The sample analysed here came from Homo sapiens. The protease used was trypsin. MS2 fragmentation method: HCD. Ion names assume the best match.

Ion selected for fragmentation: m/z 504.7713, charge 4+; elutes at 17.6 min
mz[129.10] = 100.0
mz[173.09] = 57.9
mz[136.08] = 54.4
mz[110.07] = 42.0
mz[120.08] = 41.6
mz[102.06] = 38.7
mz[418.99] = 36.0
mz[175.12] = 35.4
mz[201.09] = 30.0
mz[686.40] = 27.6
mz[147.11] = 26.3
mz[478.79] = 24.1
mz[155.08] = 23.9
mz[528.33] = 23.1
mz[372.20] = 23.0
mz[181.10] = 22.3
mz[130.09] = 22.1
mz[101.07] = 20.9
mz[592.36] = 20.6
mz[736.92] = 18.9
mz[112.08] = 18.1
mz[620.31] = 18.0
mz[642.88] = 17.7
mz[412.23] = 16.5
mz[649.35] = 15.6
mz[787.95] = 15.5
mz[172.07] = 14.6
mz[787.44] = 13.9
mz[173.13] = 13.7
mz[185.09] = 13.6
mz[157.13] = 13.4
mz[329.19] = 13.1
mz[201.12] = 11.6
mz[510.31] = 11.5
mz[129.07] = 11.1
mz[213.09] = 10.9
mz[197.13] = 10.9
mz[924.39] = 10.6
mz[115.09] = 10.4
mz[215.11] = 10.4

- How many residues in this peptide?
  20 residues in total.

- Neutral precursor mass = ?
  From (m/z − 1.00728) × 4 we get 2015.056 Da.

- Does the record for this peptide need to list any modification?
  No, none to report.

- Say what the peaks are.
  175.12: y(1) | 329.19: y(3) | 478.79: y(8)++ | 528.33: y(9)++ | 592.36: y(10)++ | 642.88: y(11)++ | 686.40: y(12)++ | 736.92: y(13)++ | 787.44: y(14)++ | 201.09: b(2) | 215.11: y(2)-NH3 | 173.09: a(2) | 172.07: GGG internal | 101.07: immonium Q | 102.06: immonium E | 787.95: y(14)++ 13C

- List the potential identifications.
  * AEGGGATTSTQVMVIKRPGR, 99%

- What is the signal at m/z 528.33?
  Peak at m/z 528.33, assigned y(9)++: the last 9 residues (VMVIKRPGR), charge 2+.